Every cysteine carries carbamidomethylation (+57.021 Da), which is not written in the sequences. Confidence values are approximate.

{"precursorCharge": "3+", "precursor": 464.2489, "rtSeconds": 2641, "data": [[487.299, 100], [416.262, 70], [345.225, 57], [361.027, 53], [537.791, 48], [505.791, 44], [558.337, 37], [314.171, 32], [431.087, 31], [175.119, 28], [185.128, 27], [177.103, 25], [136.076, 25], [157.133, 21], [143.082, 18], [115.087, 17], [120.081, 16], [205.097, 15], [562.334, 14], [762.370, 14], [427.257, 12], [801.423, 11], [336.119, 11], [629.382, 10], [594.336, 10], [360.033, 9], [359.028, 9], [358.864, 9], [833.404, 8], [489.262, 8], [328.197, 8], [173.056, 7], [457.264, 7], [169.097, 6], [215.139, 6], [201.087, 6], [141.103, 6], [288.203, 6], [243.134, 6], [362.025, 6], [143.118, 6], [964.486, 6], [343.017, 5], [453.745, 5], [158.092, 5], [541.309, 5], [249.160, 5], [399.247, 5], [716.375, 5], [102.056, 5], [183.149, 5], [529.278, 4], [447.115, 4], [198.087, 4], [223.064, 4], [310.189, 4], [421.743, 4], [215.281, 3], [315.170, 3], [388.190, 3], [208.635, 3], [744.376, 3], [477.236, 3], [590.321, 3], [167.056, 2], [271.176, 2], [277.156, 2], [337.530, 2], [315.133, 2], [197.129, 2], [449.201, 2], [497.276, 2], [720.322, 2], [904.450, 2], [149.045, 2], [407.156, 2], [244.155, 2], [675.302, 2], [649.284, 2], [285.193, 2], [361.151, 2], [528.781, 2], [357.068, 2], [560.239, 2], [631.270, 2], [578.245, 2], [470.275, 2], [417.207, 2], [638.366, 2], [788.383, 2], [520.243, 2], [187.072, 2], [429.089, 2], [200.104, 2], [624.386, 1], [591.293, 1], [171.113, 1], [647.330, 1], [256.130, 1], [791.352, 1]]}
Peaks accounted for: 175.119 is y1 +R, 288.203 is y2 +I, 345.225 is y3 +G, 416.262 is y4 +A, 208.635 is y4^2+, 487.299 is y5 +A, 244.155 is y5^2+, 558.337 is y6 +A, 629.382 is y7 +A, 801.423 is y9 +GD, 964.486 is y10 +Y, 185.128 is b2 +LA, 314.171 is b3 +E, 427.257 is b4 +L, 590.321 is b5 +Y, 762.370 is b7 +GD, 833.404 is b8 +A, 904.450 is b9 +A, 158.092 is y1-NH3, 271.176 is y2-NH3, 328.197 is y3-NH3, 470.275 is y5-NH3, 541.309 is y6-NH3, 157.133 is a2, 115.087 is internal-AA-CO, 143.082 is internal-AA, 143.118 is internal-GI-CO, 171.113 is internal-GI, 173.056 is internal-GD, 187.072 is internal-DA, 200.104 is internal-AAG, 201.087 is internal-AE, 215.139 is internal-EL-CO, 243.134 is internal-EL, 249.160 is internal-LY-CO, 277.156 is internal-LY, 315.133 is internal-GDAA, 336.119 is internal-YGD, 407.156 is internal-YGDA, 449.201 is internal-LYGD, 477.236 is internal-AELY, 102.056 is Imm-E, 136.076 is Imm-Y
Rank 1: LAELYGDAAAAGIR - confident, 99%
Modifications: none; Elemental formula: C61H99N17O20; Precursor mass error: -0.3 ppm; Bond coverage: 11 of 13; Source protein: Triosephosphate isomerase (tpiA, Q0RH07); Residues: 225-238; Taxon: Frankia alni; Order not fixed by the main ion series: L1-A2, G6-D7

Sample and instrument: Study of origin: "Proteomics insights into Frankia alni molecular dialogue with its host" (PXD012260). The sample was sourced from Frankia alni ACN14a. Conditions of this sample: strain: ACN14a. Cleaved with trypsin. Instrument: Q Exactive.